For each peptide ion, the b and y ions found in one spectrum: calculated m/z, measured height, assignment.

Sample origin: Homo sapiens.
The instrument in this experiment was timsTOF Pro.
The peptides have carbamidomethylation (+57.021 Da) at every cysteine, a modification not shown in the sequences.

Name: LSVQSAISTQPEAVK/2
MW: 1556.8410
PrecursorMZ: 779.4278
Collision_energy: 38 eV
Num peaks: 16
300.192 62 b3
317.218 61 y3
428.250 49 b4
515.282 21 b5
543.314 100 y5
586.320 31 b6
671.372 43 y6
699.404 49 b7
772.420 15 y7
786.436 51 b8
859.452 89 y8
972.536 58 y9
1043.573 97 y10
1130.605 49 y11
1241.637 22 b12
1258.664 31 y12

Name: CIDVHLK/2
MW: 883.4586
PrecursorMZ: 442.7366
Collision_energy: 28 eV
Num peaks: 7
260.197 22 y2
389.149 34 b3
397.256 37 y3
496.324 19 y4
611.351 100 y5
625.276 23 b5
724.435 27 y6

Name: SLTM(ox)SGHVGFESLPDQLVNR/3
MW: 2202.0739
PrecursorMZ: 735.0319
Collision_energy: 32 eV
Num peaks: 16
388.230 35 y3
421.230 54 y7(2+)
501.314 43 y4
625.280 39 b12(2+)
629.373 44 y5
681.822 52 b13(2+)
744.400 38 y6
829.387 38 b8
834.429 61 y15(2+)
841.453 100 y7
851.891 40 b16(2+)
954.537 22 y8
1001.986 31 y18(2+)
1041.569 29 y9
1170.611 44 y10
1362.636 28 b13

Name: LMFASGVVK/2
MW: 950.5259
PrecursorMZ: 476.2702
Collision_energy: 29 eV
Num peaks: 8
246.181 88 y2
402.271 100 y4
463.237 81 b4
489.303 91 y5
560.340 86 y6
607.291 89 b6
707.409 99 y7
838.449 61 y8

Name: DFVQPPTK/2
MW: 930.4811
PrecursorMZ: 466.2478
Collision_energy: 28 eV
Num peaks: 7
248.160 28 y2
263.103 30 b2
345.213 100 y3
442.266 40 y4
570.325 15 y5
587.282 21 b5
669.393 15 y6

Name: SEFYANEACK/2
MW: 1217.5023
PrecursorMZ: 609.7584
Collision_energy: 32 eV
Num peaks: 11
217.082 22 b2
307.143 35 y2
364.150 19 b3
378.181 22 y3
507.223 27 y4
527.214 14 b4
621.266 32 y5
692.303 100 y6
855.367 95 y7
1002.435 53 y8
1131.478 11 y9

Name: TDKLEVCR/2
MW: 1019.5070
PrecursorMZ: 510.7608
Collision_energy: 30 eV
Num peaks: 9
335.150 53 y2
345.177 96 b3
434.218 79 y3
458.261 48 b4
563.261 100 y4
587.304 64 b5
676.345 93 y5
804.440 63 y6
919.467 72 y7

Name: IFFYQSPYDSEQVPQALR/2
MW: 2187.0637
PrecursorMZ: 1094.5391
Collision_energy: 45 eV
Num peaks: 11
571.292 100 b4
584.352 45 y5
683.420 88 y6
699.350 65 b5
786.382 40 b6
811.478 69 y7
940.521 91 y8
1027.553 46 y9
1142.580 47 y10
1402.696 75 y12
1489.728 59 y13

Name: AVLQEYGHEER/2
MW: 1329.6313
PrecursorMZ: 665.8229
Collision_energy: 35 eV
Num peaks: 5
433.204 54 y3
790.348 82 y6
919.390 100 y7
1047.449 33 y8
1160.533 48 y9

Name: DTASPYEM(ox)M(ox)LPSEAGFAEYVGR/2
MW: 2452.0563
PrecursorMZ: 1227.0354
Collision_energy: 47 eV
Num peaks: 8
288.119 57 b3
623.315 64 y5
694.352 100 y6
841.420 89 y7
898.442 91 y8
911.345 11 b8
1171.465 86 b10
1282.606 73 y12

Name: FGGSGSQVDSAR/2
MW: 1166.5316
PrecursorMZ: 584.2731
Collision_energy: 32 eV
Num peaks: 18
205.097 13 b2
246.156 14 y2
262.119 15 b3
333.188 25 y3
349.151 22 b4
448.215 100 y4
493.204 16 b6
547.283 55 y5
621.263 13 b7
675.342 39 y6
720.331 7 b8
762.374 42 y7
819.396 59 y8
835.358 7 b9
906.428 29 y9
963.449 35 y10
993.427 17 b11
1020.470 61 y11